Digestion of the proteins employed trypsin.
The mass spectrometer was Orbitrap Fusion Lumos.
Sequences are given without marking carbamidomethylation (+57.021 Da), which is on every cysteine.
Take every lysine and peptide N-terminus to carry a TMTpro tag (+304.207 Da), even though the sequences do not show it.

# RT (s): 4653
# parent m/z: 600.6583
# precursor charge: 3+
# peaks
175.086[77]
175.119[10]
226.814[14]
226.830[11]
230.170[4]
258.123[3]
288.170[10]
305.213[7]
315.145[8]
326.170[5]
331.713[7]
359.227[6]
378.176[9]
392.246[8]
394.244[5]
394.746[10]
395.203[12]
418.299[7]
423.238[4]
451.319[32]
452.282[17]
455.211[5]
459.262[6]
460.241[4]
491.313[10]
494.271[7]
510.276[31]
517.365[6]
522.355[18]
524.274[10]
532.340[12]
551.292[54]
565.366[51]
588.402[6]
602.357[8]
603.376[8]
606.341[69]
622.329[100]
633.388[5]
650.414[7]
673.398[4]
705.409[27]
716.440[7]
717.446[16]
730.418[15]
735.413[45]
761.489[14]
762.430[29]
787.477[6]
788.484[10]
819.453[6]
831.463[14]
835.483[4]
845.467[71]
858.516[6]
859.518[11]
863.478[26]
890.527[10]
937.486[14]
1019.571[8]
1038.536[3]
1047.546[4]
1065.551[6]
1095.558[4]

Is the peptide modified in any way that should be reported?
Yes, the peptide carries oxidation on W7.

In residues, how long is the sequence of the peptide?
Peptide length = 14 residues.

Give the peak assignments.
175.119  y1
305.213  intact tag
378.176  y3-17
392.246  b1
395.203  y3
491.313  b2
494.271  y4
551.292  y5
606.341  b3
622.329  y6
705.409  b4
735.413  y7
762.430  b5
835.483  a6
845.467  b6-18
863.478  b6
937.486  y8
1038.536  y9
1047.546  b7-18
1065.551  b7
1095.558  y10

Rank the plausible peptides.
SVDVGTW[+15.9949]IAGVGYR
Confidence: 90%

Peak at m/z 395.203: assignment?
m/z 395.203, ion y3, the last 3 residues (GYR), charge 1+.

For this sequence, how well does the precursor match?
Referenced to the computed m/z of 600.6586, the error is -0.4 ppm.

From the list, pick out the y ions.
y1, y3, y4, y5, y6, y7, y8, y9 and y10.

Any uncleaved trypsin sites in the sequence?
Zero.